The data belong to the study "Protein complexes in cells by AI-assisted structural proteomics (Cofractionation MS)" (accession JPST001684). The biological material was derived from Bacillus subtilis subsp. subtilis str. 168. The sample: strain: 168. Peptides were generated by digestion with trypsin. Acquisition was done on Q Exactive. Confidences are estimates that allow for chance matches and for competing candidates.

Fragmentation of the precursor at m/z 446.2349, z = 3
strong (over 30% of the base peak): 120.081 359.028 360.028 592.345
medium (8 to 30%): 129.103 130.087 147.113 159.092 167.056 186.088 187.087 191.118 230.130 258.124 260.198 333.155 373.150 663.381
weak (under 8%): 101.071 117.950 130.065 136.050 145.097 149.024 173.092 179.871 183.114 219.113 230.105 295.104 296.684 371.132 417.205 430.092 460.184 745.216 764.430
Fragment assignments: y1 (147.113), y2 (260.198), y5 (592.345), y6 (663.381), y7 (764.430), b2 (258.124), b3 (373.150), b4 (460.184), y1-H2O (129.103), y1-NH3 (130.087), a2 (230.130), int. TA-CO (145.097), int. TA (173.092), int. GQ (186.088), int. AF-CO (191.118), int. AF (219.113), int. FGQ (333.155), Q immonium (101.071), F immonium (120.081), W immonium (159.092)
Call: AWDSITAFGQLK (prob. 0.99)
Theoretical neutral mass: 1335.6823 Da
Intensity explained: 56%
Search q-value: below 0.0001
Protein match: Methionine--tRNA ligase (metG, P37465)
Position in protein: 498-509
Protein's organism: Bacillus subtilis